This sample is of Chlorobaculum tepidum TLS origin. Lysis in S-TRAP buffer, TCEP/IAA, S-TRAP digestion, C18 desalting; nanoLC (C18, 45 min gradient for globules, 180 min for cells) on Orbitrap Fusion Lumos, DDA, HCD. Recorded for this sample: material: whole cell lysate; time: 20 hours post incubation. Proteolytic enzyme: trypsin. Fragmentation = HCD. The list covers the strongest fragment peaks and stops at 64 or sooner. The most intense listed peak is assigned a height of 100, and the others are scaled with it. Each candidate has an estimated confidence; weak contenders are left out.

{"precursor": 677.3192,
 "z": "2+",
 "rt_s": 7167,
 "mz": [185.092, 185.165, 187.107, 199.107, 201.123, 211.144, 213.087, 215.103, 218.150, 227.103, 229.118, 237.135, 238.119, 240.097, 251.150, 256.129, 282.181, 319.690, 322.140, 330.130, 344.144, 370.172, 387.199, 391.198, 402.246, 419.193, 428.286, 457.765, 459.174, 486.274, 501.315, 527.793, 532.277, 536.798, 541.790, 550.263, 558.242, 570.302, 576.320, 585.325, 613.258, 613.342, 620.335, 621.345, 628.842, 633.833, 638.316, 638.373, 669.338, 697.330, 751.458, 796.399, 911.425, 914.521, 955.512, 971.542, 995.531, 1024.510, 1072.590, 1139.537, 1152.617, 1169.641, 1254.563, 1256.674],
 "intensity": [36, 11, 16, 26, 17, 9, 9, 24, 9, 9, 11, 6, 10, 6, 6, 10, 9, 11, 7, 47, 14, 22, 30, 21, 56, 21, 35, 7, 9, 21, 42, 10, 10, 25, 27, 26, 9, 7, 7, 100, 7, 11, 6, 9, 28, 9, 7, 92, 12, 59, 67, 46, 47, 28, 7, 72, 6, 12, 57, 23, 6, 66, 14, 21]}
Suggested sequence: VDDLDVFYPDR, probability 99%
Modifications: none
Elemental formula: C61H88N14O21
Calculated mass: 1352.6248 Da
Explained intensity: 27%
Backbone bonds with an ion: 8 of 10
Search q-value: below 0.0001
Measured neutral mass: 1352.624 Da
Residues the ladder does not order: P9-R11
Peak labels:
- y3, 387.199
- y4, 550.263
- y5, 697.330
- y6, 796.399
- y7, 911.425
- y8, 1024.510
- y9, 1139.537
- y10, 1254.563
- b2, 215.103
- b3, 330.130
- b5, 558.242
- y3-NH3, 370.172
- a2, 187.107
- int(DDL), 344.144
- int(DDLD), 459.174